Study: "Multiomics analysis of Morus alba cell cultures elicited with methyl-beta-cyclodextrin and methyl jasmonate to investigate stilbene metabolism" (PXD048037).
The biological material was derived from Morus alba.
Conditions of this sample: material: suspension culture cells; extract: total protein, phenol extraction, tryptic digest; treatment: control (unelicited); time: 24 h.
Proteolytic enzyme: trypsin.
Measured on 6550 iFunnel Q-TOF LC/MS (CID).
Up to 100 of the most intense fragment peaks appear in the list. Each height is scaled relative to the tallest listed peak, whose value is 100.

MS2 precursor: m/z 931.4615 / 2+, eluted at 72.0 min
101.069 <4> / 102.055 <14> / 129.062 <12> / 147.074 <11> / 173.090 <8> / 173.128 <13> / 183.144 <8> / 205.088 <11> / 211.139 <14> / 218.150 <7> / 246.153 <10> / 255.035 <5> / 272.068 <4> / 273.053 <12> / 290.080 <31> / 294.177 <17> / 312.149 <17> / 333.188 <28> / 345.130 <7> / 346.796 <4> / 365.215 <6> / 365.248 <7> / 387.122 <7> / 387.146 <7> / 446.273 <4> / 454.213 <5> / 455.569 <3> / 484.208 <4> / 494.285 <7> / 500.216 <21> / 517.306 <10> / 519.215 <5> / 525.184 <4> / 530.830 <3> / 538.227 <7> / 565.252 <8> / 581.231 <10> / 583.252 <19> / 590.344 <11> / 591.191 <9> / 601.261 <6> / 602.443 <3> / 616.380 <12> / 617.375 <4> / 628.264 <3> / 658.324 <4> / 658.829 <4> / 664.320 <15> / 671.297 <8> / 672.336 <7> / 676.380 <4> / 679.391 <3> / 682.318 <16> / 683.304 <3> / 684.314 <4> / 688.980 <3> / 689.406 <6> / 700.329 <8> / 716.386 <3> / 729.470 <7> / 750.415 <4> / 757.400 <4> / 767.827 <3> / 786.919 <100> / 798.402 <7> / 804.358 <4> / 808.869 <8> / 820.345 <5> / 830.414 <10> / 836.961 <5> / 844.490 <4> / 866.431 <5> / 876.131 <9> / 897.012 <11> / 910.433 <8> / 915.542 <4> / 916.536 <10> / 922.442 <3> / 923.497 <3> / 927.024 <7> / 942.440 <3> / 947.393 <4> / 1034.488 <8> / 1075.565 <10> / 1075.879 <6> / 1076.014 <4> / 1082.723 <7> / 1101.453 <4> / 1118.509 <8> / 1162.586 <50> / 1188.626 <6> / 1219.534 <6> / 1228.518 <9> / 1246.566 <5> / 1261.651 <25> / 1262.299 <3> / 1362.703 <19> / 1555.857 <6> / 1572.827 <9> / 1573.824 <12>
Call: unknown
Measured neutral mass: 1860.908 Da